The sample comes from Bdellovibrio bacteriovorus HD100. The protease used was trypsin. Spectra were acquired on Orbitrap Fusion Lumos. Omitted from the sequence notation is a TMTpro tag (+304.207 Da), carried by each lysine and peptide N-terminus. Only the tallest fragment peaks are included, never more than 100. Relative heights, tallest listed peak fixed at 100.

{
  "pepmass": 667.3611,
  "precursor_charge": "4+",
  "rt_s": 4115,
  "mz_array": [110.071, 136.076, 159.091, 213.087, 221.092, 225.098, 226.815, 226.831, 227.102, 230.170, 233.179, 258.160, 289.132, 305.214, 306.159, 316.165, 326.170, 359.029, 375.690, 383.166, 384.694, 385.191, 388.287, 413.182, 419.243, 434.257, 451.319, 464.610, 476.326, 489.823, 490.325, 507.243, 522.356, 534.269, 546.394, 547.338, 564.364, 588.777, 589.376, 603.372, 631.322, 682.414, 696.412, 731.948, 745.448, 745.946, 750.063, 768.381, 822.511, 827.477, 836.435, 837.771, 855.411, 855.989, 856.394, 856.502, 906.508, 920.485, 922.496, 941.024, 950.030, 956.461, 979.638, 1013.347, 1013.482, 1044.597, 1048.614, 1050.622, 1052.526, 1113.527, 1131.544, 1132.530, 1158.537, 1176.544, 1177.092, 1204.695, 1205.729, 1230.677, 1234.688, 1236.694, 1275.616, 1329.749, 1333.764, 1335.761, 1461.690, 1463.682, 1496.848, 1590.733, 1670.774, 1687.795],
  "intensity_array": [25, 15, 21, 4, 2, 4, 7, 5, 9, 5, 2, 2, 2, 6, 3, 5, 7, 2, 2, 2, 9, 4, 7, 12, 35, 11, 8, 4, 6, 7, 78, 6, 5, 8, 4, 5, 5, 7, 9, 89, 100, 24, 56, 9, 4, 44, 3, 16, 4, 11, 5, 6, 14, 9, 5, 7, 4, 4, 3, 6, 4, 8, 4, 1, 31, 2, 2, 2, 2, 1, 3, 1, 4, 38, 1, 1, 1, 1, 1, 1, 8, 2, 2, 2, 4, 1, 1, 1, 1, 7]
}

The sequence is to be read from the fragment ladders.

For the precursor at m/z 667.3611 in charge state 4+, the neutral mass is 2665.415 Da.

For the y series, read from the C-terminus and start from water plus a proton (19.018):
y2 306.159: +287.141 = tentatively M + R, or T + W, order unknown
y3 419.243: +113.084 = L/I
y4 534.269: +115.026 = D
y5 631.322: +97.053 = P
y6 768.381: +137.059 = H
y7 855.411: +87.030 = S
y8 956.461: +101.050 = T
y9 1013.482: +57.021 = G
y10 1176.544: +163.062 = Y
y11 1275.616: +99.072 = V
y12 1461.690: +186.074 = W
y13 1590.733: +129.043 = E
y14 1687.795: +97.062 = P
Gap from the last y ion to MH+: 978.63 = an unassigned stretch

b series, reading in from the N-terminus, initial value a proton (1.007):
b1 434.257: +433.250 = E with the terminal +304.21
b2 547.338: +113.081 = L/I
b3 979.638: +432.300 = K(+304.21)
b5 1205.729: +226.091 = tentatively E + P, order unknown

Result: ELKPEWVYGTSHPDL<287.141>, incomplete where a mass is shown. I and L are not distinguished.

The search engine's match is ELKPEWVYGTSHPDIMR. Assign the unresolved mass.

287.141: MR, 287.142 by calculation
Peptide mass: 2665.418 Da (calculated).

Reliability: almost certain, 99%
Fragment assignments:
* 110.07 = immonium H
* 136.08 = immonium Y
* 159.09 = immonium W
* 213.09 = int. PD
* 221.09 = int. YG
* 225.10 = int. SH
* 227.10 = int. PE
* 289.13 = y2-NH3
* 305.21 = whole tag
* 306.16 = y2
* 316.17 = y5++
* 326.17 = int. PDI
* 375.69 = y6-H2O++
* 383.17 = int. GTSH
* 384.69 = y6++
* 413.18 = int. PEW
* 419.24 = y3
* 434.26 = b1
* 490.33 = b3++
* 507.24 = y9++
* 534.27 = y4
* 546.39 = int. LK
* 547.34 = b2
* 588.78 = y10++
* 603.37 = b5++
* 631.32 = y5
* 696.41 = b6++
* 745.95 = b7++
* 750.06 = b14+++
* 768.38 = y6
* 827.48 = b8++
* 855.41 = y7
* 855.99 = b9++
* 906.51 = b10++
* 941.02 = b11-H2O++
* 950.03 = b11++
* 956.46 = y8
* 979.64 = b3
* 1013.48 = y9
* 1158.54 = y10-H2O
* 1176.54 = y10
* 1205.73 = b5
* 1275.62 = y11
* 1461.69 = y12
* 1590.73 = y13
* 1670.77 = y14-NH3
* 1687.80 = y14